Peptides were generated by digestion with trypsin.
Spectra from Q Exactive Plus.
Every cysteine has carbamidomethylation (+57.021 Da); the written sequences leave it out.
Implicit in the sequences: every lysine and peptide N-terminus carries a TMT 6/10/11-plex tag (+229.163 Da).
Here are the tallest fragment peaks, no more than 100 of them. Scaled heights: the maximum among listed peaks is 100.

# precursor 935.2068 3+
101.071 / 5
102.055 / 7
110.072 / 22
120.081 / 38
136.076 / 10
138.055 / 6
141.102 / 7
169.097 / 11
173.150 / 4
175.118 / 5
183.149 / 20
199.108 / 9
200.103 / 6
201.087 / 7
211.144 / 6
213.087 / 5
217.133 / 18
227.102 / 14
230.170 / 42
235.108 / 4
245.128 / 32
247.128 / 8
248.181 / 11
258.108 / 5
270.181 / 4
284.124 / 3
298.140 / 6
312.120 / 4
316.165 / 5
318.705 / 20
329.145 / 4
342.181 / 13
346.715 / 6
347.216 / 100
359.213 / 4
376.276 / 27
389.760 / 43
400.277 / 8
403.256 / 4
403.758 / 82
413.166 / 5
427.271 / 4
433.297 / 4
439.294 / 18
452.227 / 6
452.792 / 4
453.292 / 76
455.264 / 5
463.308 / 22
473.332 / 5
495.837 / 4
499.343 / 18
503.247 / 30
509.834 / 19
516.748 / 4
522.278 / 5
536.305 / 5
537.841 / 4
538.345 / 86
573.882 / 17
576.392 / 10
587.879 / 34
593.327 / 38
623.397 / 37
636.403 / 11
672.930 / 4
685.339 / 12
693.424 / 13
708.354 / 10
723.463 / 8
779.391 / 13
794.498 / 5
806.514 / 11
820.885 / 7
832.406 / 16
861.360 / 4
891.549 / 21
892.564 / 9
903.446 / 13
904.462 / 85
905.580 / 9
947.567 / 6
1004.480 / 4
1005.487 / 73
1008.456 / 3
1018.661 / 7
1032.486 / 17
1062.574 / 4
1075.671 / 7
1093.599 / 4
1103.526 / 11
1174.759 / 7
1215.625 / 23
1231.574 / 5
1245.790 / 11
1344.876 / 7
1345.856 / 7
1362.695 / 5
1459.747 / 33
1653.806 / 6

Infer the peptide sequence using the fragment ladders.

With m/z 935.2068 and charge 3+, the precursor has a neutral mass of 2802.599 Da.

y ladder as read from the C-terminus, with water plus a proton (19.018) as the base:
y1 376.276: +357.258 = K(+229.16)
y2 536.305: +160.029 = C(+57.02)
y3 593.327: +57.022 = G
y4 708.354: +115.027 = D
y5 779.391: +71.037 = A
y7 1005.487: +226.096 = a gap that may be E + P (this step gives no order)
y9 1215.625: +210.138 = a gap that may be L/I + P (this step gives no order)
y10 1362.695: +147.070 = F
y11 1459.747: +97.052 = P
Remainder from the last y ion to MH+: 1343.86 = a gap that this step does not resolve

From the N-terminus, the b series, with one proton (1.007) as its origin:
b2 400.277: +399.270 = a gap that may be A + V, or G + L/I, after taking off the terminal +229.16 (this step gives no order)
b3 499.343: +99.066 = V
b4 636.403: +137.060 = H
b5 693.424: +57.021 = G
b6 806.514: +113.090 = L/I
b7 905.580: +99.066 = V
b8 1018.661: +113.081 = L/I
b? 1174.759: +156.098 = a gap that may be R, or G + V (this step gives no order)
b? 1245.790: +71.031 = A

The complement of y 1459.747 lies 99.08 from b 1245.790: V

Combined: <399.270>VHGLVL<156.098>AVPF<210.138><226.096>ADGCK. These steps give only the mass of each gap. Leu and Ile weigh the same, so both are written L.

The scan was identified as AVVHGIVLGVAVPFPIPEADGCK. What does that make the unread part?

Gap 399.270 -> [TMT6plex]-AV (399.268)
Gap 156.098 -> GV (156.090)
Gap 210.138 -> PI (210.137)
Gap 226.096 -> PE (226.095)
Whole peptide: calculated 2802.587 Da, measured 2802.599.

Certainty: secure
Peak assignments: 102.06 Imm-E | 110.07 Imm-H | 120.08 Imm-F | 183.15 internal PI-CO | 199.11 internal PE-CO | 201.09 internal EA | 211.14 internal PI | 217.13 internal PF-CO | 227.10 internal PE | 230.17 intact tag | 245.13 internal PF | 270.18 internal GIV | 298.14 internal PEA | 318.71 b(4)++ | 342.18 internal PFP | 347.22 b(5)++ | 376.28 y(1) | 400.28 b(2) | 403.76 b(6)++ | 413.17 internal PEAD | 453.29 b(7)++ | 455.26 internal PFPI | 499.34 b(3) | 503.25 y(7)++ | 509.83 b(8)++ | 536.31 y(2) | 538.35 b(9)++ | 587.88 b(10)++ | 593.33 y(3) | 623.40 b(11)++ | 636.40 b(4) | 672.93 b(12)++ | 693.42 b(5) | 708.35 y(4) | 779.39 y(5) | 806.51 b(6) | 905.58 b(7) | 1005.49 y(7) | 1018.66 b(8) | 1174.76 b(10) | 1215.63 y(9) | 1245.79 b(11) | 1362.70 y(10) | 1459.75 y(11)